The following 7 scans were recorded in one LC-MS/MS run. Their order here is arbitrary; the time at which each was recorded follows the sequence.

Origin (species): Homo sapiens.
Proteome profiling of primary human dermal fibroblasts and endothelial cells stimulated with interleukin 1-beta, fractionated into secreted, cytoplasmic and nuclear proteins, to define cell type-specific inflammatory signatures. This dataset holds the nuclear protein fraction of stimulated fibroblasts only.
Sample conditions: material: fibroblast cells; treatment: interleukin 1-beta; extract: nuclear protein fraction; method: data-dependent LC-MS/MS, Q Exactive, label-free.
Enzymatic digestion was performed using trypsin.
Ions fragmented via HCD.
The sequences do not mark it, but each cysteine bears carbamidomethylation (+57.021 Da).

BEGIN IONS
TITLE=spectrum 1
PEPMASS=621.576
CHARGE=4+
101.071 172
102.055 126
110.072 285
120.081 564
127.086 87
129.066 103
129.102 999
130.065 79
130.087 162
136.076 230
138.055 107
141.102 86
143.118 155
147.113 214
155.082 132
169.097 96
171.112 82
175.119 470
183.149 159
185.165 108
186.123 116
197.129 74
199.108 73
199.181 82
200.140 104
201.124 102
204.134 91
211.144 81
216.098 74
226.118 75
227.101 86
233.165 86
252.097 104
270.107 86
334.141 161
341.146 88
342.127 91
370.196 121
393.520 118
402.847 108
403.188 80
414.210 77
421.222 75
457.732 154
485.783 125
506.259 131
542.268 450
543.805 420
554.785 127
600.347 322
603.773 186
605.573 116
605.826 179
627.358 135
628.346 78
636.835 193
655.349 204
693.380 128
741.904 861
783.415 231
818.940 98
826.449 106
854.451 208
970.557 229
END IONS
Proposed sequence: RQEQIQAM[+15.9949]PLADSQAVREQLR (prob. 99%)
Fragment matches:
101.071: imm(Q)
102.055: imm(E)
175.119: y1+
414.210: b3+
542.268: b4+
543.805: y9++
605.573: prec-CH4SO++++
605.826: prec-CH4SO++++ 13C
627.358: a5+
636.835: y11++
655.349: b5+
693.380: y12++
741.904: y13++
783.415: b6+
826.449: a7+
854.451: b7+
Eluted at 63.4 min

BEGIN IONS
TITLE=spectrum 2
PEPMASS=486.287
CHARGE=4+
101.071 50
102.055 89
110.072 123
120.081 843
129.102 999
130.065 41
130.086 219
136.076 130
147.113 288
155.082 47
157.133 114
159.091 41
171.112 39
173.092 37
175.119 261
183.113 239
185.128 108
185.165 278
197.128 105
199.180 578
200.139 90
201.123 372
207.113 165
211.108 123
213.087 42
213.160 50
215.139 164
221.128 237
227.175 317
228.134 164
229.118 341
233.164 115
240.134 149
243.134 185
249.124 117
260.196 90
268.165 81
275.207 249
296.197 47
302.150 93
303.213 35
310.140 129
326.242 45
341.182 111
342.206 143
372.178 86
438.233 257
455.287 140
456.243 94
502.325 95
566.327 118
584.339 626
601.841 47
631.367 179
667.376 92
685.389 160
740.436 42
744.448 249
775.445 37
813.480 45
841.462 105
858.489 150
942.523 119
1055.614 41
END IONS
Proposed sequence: ILVELATFLEKTPPDKK (prob. 99%)
Fragment matches:
102.055: imm(E)
120.081: imm(F)
129.102: y1-H2O+
130.086: y1-NH3+
147.113: y1+
199.180: a2+
227.175: b2+
275.207: y2+
310.140: PPD internal
326.242: b3+
341.182: PDK internal
438.233: PPDK internal
455.287: b4+
456.243: EKTP internal
566.327: y5-H2O+
584.339: y5+
601.841: y10++
667.376: y6-H2O+
685.389: y6+
813.480: y7+
858.489: y15++
942.523: y8+
1055.614: y9+
Eluted at 154.6 min

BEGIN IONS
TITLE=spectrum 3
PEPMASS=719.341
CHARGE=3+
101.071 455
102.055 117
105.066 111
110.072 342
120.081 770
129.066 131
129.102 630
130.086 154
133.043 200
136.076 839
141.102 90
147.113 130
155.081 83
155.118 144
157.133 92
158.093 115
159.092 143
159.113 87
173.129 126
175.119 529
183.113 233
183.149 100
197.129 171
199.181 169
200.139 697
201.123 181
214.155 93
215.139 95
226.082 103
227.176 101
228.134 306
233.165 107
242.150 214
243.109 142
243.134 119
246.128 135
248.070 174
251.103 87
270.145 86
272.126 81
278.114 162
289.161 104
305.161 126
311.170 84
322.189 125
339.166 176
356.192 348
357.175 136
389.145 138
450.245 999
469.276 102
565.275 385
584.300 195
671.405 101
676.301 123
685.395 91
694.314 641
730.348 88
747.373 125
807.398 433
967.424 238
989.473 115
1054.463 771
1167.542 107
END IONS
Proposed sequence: NLQLDYNQISCIEDGAFR (prob. 99%)
Fragment matches:
101.071: imm(Q)
102.055: imm(E)
120.081: imm(F)
129.066: GA internal
133.043: imm(C(cam))
136.076: imm(Y)
158.093: y1-NH3+
173.129: IS-CO internal
175.119: y1+
183.113: IS-H2O internal
200.139: a2+
201.123: IS internal
214.155: LQ-CO internal
215.139: IE-CO internal
228.134: b2+
242.150: LQ internal
243.109: NQ internal
243.134: IE internal
248.070: SC internal
278.114: YN internal
305.161: y2-NH3+
322.189: y2+
339.166: b3-NH3+
356.192: b3+
357.175: QLD internal
450.245: y4+
469.276: b4+
565.275: y5+
584.300: b5+
676.301: y6-H2O+
694.314: y6+
730.348: b6-NH3+
747.373: b6+
807.398: y7+
967.424: y8+
989.473: b8+
1054.463: y9+
1167.542: y10+
Eluted at 194.5 min

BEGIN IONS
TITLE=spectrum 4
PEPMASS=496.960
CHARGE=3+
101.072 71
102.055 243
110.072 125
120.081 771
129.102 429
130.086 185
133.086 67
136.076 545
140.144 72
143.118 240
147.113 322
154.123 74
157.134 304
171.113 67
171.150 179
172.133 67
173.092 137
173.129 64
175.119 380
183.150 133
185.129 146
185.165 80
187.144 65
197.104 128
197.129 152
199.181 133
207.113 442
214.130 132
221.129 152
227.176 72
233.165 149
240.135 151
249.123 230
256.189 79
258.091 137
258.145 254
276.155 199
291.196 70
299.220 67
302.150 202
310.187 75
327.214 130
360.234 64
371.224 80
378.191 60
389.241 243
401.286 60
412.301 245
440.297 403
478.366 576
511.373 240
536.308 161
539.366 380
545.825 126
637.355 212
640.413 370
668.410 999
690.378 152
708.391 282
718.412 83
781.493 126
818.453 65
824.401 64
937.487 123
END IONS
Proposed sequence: GRILVELATFLEK (prob. 90%)
Fragment matches:
102.055: imm(E)
120.081: imm(F)
129.102: y1-H2O+
130.086: y1-NH3+
147.113: y1+
157.134: LA-CO internal
173.092: AT internal
185.129: LA internal
197.104: b2-NH3+
199.181: IL-CO internal
214.130: b2+
221.129: TF-CO internal
227.176: IL internal
249.123: TF internal
258.145: y2-H2O+
276.155: y2+
299.220: a3+
310.187: b3-NH3+
327.214: b3+
389.241: y3+
412.301: a4+
440.297: b4+
511.373: a5+
536.308: y4+
539.366: b5+
637.355: y5+
640.413: a6+
668.410: b6+
690.378: y6-H2O+
708.391: y6+
781.493: b7+
Eluted at 194.6 min

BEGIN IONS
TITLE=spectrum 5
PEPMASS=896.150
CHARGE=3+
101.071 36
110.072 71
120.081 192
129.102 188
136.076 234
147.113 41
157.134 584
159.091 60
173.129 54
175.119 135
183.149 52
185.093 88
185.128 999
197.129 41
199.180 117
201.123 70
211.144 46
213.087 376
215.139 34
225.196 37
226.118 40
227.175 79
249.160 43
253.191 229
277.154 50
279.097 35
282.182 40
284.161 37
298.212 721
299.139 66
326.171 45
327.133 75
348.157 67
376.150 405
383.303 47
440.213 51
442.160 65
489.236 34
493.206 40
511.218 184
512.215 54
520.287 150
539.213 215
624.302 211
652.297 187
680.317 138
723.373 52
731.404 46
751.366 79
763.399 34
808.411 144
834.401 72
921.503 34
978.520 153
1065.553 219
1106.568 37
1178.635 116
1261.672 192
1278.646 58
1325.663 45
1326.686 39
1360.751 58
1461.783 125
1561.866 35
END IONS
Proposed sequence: ALLLPDYYLVTVM[+15.9949]LSGIKCPTFR (prob. 99%)
Fragment matches:
120.081: imm(F)
136.076: imm(Y)
157.134: a2+
173.129: VT-CO internal
175.119: y1+
183.149: LP-CO internal
185.093: PD-CO internal
185.128: b2+
199.180: LL-CO internal
201.123: VT internal
211.144: LP internal
213.087: PD internal
227.175: LL internal
249.160: YL-CO internal
277.154: YL internal
279.097: DY internal
298.212: b3+
299.139: YY-CO internal
326.171: LPD internal
327.133: YY internal
348.157: TVM[+15.9949] internal
376.150: PDY internal
442.160: DYY internal
489.236: LPDY internal
520.287: y4+
539.213: PDYY internal
652.297: PDYYL internal
680.317: y5+
751.366: PDYYLV internal
763.399: y13++
808.411: y6+
921.503: y7+
978.520: y8+
1065.553: y9+
1178.635: y10+
1261.672: y11-CH4SO+
1325.663: y11+
1461.783: y13-CH4SO+
Eluted at 226.8 min

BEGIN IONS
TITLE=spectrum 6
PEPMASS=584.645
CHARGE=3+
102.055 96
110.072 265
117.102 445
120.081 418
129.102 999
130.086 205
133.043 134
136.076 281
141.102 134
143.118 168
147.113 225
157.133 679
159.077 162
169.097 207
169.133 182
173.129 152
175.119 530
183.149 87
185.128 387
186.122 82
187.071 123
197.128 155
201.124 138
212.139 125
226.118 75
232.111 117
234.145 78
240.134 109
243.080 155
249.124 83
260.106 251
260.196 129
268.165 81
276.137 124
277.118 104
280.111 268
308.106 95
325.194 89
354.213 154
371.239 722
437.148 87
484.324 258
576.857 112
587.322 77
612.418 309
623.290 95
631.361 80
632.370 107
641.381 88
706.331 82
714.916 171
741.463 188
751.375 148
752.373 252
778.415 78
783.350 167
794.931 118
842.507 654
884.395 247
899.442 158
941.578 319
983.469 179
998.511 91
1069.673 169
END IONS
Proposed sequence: VCFEM[+15.9949]KVTEKIPVR (prob. 99%)
Fragment matches:
102.055: imm(E)
120.081: imm(F)
133.043: imm(C(cam))
175.119: y1+
186.122: y3++
232.111: a2+
260.106: b2+
354.213: y3-NH3+
371.239: y3+
437.148: CFE internal
484.324: y4+
612.418: y5+
741.463: y6+
842.507: y7+
941.578: y8+
1069.673: y9+
Eluted at 53.9 min

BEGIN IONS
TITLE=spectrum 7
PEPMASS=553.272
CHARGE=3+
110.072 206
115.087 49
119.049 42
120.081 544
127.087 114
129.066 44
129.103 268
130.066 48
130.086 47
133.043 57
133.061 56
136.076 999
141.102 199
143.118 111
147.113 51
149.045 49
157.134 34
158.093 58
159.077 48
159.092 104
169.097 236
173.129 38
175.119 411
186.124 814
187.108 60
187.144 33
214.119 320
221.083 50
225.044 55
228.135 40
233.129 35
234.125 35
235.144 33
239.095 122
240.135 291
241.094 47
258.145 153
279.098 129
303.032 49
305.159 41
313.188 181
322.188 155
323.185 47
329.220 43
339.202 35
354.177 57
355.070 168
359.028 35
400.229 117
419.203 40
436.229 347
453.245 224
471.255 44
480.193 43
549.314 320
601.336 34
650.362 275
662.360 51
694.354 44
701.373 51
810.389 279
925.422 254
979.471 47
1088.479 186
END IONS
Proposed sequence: NVVSAVYDCTLNFR (prob. 99%)
Fragment matches:
120.081: imm(F)
133.043: imm(C(cam))
136.076: imm(Y)
158.093: y1-NH3+
159.077: SA internal
169.097: VS-H2O internal
175.119: y1+
186.124: a2+
187.108: VS internal
214.119: b2+
228.135: LN internal
240.135: VSA-H2O internal
258.145: VSA internal
279.098: YD internal
305.159: y2-NH3+
313.188: b3+
322.188: y2+
419.203: y3-NH3+
436.229: y3+
453.245: b5-H2O+
471.255: b5+
549.314: y4+
650.362: y5+
810.389: y6+
925.422: y7+
1088.479: y8+
Eluted at 168.9 min